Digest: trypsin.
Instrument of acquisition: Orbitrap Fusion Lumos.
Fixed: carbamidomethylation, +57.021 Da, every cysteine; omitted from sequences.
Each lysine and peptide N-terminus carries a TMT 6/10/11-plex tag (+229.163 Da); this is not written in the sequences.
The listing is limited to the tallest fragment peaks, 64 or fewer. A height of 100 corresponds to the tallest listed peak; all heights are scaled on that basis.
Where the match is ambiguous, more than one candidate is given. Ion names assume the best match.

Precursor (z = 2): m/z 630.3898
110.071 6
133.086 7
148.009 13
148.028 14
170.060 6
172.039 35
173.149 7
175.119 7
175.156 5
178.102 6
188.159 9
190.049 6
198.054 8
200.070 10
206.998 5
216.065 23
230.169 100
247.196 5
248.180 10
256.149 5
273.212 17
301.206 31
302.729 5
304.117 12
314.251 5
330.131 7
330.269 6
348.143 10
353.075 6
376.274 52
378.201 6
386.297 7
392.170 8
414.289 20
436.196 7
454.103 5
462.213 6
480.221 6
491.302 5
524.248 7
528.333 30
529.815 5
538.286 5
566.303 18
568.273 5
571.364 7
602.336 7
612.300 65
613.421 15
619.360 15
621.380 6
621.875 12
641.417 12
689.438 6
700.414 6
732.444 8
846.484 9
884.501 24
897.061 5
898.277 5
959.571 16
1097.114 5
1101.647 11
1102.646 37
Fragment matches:
376.274: y(1) +K
491.302: y(2) +D
619.360: y(3) +Q
732.444: y(4) +L
846.484: y(5) +N
959.571: y(6) +I
301.206: b(1) +A
414.289: b(2) +I
528.333: b(3) +N
641.417: b(4) +L
884.501: b(6) +QD
602.336: y(3)-NH3
273.212: a(1)
386.297: a(2)
613.421: a(4)
621.380: parent-H2O++
621.875: parent-NH3++
230.169: intact tag
First choice: AINLQDK - medium; or ALNLQDK - very low
The I/L forms fit the peaks equally well.